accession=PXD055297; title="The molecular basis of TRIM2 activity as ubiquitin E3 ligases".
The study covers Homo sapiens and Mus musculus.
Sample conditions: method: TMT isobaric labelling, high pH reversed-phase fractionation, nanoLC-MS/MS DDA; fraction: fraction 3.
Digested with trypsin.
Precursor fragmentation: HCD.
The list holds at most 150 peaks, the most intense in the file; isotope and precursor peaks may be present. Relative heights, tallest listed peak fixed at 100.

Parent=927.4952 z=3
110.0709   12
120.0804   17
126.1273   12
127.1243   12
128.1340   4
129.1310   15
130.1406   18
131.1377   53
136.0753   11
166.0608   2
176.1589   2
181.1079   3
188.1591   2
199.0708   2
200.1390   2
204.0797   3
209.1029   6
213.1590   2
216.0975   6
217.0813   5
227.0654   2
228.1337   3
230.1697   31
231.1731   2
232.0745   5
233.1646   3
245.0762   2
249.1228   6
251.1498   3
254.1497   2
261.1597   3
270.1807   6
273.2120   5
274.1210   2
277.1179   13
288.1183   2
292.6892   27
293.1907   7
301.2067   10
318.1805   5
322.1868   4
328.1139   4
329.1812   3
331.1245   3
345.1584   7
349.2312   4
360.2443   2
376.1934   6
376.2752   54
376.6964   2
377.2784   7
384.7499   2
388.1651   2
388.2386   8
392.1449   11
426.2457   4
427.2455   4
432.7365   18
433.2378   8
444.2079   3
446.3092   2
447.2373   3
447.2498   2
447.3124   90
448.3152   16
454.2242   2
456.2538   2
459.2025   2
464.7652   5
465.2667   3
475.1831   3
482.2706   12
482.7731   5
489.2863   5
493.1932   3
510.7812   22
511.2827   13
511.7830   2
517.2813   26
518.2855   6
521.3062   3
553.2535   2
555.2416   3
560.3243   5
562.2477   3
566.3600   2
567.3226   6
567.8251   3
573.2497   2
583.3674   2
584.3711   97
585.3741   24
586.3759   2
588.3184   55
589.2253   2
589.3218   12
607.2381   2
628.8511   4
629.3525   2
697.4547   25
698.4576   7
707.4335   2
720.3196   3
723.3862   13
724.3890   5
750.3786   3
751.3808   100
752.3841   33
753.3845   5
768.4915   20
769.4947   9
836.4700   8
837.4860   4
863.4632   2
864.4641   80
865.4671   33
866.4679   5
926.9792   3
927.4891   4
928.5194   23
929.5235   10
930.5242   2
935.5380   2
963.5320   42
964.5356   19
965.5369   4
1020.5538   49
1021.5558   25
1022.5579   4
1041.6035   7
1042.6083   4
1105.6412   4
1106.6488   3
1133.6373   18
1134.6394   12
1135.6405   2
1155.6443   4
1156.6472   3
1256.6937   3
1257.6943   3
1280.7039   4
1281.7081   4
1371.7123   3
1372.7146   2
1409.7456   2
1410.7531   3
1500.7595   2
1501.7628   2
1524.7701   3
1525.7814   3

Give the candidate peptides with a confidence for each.
[+229.1629]-ASEAYLVGLFEDTNLC[+57.0215]AIHAK[+229.1629]
Match probability: 0.99

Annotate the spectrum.
b5 751.3808 | y3 584.3711 | y2 447.3124 | b6 864.4641 | b4 588.3184 | y1 376.2752 | tag reporter 131.1377 | b8 1020.5538 | b7 963.5320 | b6 13C 865.4671 | b5 13C 752.3841 | tag ion 230.1697 | y3^2 292.6892 | b3 517.2813 | b8 13C 1021.5558 | y4 697.4547 | y3 13C 585.3741 | y5 768.4915 | b7 13C 964.5356 | b9 1133.6373 | tag reporter 130.1406 | imm(F) 120.0804 | y2 13C 448.3152 | tag reporter 129.1310 | internal FE 277.1179 | a5 723.3862 | tag reporter 126.1273 | imm(H) 110.0709 | tag reporter 127.1243 | b4 13C 589.3218 | b9 13C 1134.6394 | internal FED 392.1449 | imm(Y) 136.0753 | b1 301.2067 | y5 13C 769.4947 | a6 836.4700 | b2 388.2386 | y7 1041.6035 | y4 13C 698.4576 | y1 13C 377.2784 | y3^2 13C 293.1907 | internal LC[+57.0215]A 345.1584 | internal HA 209.1029 | internal LVG 270.1807 | internal TN 216.0975 | b3 13C 518.2855 | internal FE-CO 249.1228 | a1 273.2120 | a4 560.3243 | internal C[+57.0215]A 232.0745 | a3 489.2863 | y6^2 464.7652 | internal SE 217.0813 | internal GLF 318.1805 | b6 13C2 866.4679 | b5 13C2 753.3845 | a5 13C 724.3890 | precursor^3 927.4891 | tag reporter 128.1340 | b10 13C 1281.7081 | b8 13C2 1022.5579 | b10 1280.7039 | y7 13C 1042.6083 | a9 1105.6412 | b7 13C2 965.5369 | internal AIH 322.1868 | y8 1155.6443 | y4^2 349.2312 | y9^2 628.8511 | internal NL 228.1337 | internal LF-CO 233.1646 | internal DTNL 444.2079 | internal DTN 331.1245 | y10 1371.7123 | internal FEDT 493.1932 | internal IH 251.1498 | y7^2 521.3062 | y9 1256.6937 | internal LF 261.1597 | y6^2 13C 465.2667 | internal HA-CO 181.1079 | y8 13C 1156.6472 | b12 1524.7701 | b11 13C 1410.7531 | internal TNL 329.1812 | b12 13C 1525.7814 | y9 13C 1257.6943 | a9 13C 1106.6488 | internal C[+57.0215]A-CO 204.0797 | y5^2 384.7499 | internal NL-CO 200.1390 | a7 935.5380 | y10 13C 1372.7146 | internal NLC[+57.0215]A 459.2025 | b9 13C2 1135.6405 | y3-H2O 566.3600 | a2 360.2443 | internal SEA 288.1183 | tag ion 13C 231.1731 | internal ED 245.0762 | b11 1409.7456 | y11 1500.7595 | y11 13C 1501.7628 | internal LC[+57.0215] 274.1210 | y6-NH3^2 456.2538 | y9^2 13C 629.3525 | y3 13C2 586.3759 | internal ED-H2O 227.0654 | internal NLC[+57.0215] 388.1651 | internal LV 213.1590 | internal SE-H2O 199.0708

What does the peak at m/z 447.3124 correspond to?
The peak at m/z 447.3124 is y2: the last 2 residues (AK), charge 1+.

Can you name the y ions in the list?
y1, y2, y3, y4, y5, y6, y7, y8, y9, y10 and y11.

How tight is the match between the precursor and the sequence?
The error is +0.6 ppm, given a calculated m/z of 927.4946.